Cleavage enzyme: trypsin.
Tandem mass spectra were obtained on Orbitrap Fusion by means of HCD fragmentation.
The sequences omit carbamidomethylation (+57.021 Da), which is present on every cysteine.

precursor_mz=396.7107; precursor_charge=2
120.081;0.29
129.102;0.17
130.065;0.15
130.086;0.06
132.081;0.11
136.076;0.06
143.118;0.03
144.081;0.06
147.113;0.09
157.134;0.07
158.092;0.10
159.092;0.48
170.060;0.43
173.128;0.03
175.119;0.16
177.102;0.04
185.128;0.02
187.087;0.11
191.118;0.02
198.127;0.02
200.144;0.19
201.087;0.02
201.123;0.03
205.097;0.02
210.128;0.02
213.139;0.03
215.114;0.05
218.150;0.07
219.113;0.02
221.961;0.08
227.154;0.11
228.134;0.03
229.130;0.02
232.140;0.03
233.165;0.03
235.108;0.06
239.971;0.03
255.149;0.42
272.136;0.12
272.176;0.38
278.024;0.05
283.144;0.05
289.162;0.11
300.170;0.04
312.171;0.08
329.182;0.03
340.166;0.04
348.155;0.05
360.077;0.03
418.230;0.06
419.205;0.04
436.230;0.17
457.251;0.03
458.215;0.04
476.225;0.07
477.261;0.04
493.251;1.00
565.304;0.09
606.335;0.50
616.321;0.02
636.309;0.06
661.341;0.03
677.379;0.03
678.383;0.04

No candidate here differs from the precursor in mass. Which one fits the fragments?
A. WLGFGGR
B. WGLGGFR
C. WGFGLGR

A, which is WLGFGGR. Matched b and y ions by option: 7 for A, 3 for B and 3 for C.

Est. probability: 0.99
Ion assignments: F immonium at 120.081; y1-NH3 at 158.092; W immonium at 159.092; y1 at 175.119; int GF-CO at 177.102; int GF at 205.097; y2-NH3 at 215.114; y2 at 232.140; y3-NH3 at 272.136; a2 at 272.176; y3 at 289.162; b2 at 300.170; y4-NH3 at 419.205; y4 at 436.230; y5-NH3 at 476.225; y5 at 493.251; y6 at 606.335